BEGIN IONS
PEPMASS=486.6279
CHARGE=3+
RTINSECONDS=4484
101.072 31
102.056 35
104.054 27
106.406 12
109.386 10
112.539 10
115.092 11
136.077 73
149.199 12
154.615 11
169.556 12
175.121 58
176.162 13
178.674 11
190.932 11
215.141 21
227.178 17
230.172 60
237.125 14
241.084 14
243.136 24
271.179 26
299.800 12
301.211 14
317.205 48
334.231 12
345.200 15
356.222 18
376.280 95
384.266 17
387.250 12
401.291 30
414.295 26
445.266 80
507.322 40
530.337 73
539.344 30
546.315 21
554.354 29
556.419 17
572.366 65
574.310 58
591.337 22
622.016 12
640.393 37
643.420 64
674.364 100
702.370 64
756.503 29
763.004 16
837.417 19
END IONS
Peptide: [TMT6plex]-SQEQILEILR
Conf.: almost certain, 99%
Molecular formula: C61[13C]4H113N16[15N]O20
Precursor mass error: +11.4 ppm
Intensity explained: 45%
Bond coverage: 8 of 9
Observed mass: 1456.862 Da
Order taken from the database: none
Peak annotations:
  445.266 b2
  530.337 y4
  702.370 b4
  643.420 y5
  230.172 intact tag
  175.121 y1
  574.310 b3
  317.205 b1
  102.056 imm E
  101.072 imm Q
  401.291 y3
  756.503 y6
  271.179 y2-NH3
  546.315 a3
  356.222 int(ILE)
  384.266 y3-NH3

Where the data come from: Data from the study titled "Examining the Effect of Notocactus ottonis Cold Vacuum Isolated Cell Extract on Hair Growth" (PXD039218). Sample details: organism: Mus musculus; material: skin; treatment: vehicle (propylene glycol, ethanol, water); time: 1 week; fraction: 4. Digest: trypsin. Instrument and fragmentation method: Q Exactive, HCD.